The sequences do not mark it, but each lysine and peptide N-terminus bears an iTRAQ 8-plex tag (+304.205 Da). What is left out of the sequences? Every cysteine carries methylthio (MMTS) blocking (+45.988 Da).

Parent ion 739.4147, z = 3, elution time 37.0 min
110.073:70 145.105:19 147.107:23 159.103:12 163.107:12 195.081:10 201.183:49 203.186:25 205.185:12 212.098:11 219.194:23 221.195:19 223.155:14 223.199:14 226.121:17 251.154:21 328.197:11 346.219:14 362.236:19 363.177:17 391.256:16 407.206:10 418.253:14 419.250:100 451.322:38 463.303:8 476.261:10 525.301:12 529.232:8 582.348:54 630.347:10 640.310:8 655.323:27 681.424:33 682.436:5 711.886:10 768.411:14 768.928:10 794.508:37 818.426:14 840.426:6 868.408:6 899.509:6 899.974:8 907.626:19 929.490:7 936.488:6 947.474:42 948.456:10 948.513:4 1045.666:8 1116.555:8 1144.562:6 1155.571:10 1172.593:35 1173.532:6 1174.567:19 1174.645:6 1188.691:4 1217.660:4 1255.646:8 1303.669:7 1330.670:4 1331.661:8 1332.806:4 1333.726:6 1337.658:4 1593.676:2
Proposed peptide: NPNTSEPQHLLVMK (prob. 0.99)
PTMs: only the fixed ones
Theoretical neutral mass: 2215.2244 Da
Error: -1.0 ppm
Matched intensity: 49%
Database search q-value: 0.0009
Taxon: Homo sapiens
Precursor neutral mass: 2215.222 Da
Fragment annotation:
  110.073 imm(H)
  363.177 PQH internal
  391.256 a1
  419.250 b1
  451.322 y1
  463.303 HLLV internal
  476.261 PQHL internal
  582.348 y2
  630.347 b3
  655.323 b9++
  681.424 y3
  768.411 b11++
  794.508 y4
  818.426 b5
  899.509 y13++
  947.474 b6
  1155.571 b8-NH3
  1172.593 b8

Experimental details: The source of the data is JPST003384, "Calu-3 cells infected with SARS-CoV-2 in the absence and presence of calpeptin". Organism of origin: Homo sapiens. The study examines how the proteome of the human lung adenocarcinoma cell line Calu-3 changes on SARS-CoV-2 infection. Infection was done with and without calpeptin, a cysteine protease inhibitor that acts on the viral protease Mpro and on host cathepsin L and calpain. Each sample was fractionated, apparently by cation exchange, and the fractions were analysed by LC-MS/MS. Sample details: strain: Calu-3; material: cells. The peptides come from proteins digested with trypsin. The peptides were measured on TripleTOF 5600.